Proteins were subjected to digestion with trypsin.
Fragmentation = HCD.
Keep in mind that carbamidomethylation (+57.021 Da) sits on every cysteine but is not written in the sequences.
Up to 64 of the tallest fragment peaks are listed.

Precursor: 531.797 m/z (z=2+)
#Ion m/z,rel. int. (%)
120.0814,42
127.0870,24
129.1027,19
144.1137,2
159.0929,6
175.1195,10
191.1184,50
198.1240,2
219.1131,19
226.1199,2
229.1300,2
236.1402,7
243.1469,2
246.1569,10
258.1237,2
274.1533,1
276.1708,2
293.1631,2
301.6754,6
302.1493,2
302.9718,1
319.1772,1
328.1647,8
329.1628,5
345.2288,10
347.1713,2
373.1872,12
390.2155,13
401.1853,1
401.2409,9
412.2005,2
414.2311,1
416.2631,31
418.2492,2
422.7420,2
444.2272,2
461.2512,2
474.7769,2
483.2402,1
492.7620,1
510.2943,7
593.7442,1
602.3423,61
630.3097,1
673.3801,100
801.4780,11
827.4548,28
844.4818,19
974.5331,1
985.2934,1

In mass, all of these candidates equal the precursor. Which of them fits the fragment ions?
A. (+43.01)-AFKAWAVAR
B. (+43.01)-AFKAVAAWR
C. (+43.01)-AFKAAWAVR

It is A, (+43.01)-AFKAWAVAR.

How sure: high
Fragment ions:
673.3801 → y6
602.3423 → y5
120.0814 → F immonium
416.2631 → y4
390.2155 → b3
373.1872 → b3-NH3
801.4780 → y7
345.2288 → y3
175.1195 → y1
246.1569 → y2
401.2409 → y7 2+
301.6754 → y5 2+
159.0929 → W immonium
329.1628 → internal-AWA
276.1708 → internal-FK
258.1237 → internal-AW
461.2512 → b4
229.1300 → y2-NH3
444.2272 → b4-NH3
474.7769 → y8 2+
293.1631 → y5-NH3 2+
630.3097 → b5-NH3